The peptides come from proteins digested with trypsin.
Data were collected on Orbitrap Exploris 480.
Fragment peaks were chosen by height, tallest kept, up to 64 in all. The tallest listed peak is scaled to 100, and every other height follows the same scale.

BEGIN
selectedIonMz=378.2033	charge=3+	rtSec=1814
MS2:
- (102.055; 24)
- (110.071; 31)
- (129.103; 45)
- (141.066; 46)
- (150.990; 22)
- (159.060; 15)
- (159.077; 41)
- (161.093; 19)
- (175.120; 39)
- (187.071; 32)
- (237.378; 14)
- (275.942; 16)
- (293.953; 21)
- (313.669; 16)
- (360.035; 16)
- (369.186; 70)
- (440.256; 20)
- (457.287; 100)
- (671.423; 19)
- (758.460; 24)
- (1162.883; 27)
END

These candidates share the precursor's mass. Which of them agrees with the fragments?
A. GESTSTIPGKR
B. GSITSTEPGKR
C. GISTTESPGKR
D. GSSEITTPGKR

Candidate A. Match counts for b and y ions: 5 for A, 2 for B, 2 for C and 2 for D.

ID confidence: 99%
Peak assignments:
  175.120 y1
  457.287 y4
  671.423 y6
  758.460 y7
  187.071 b2
  440.256 y4-NH3
  159.077 a2
  102.055 imm(E)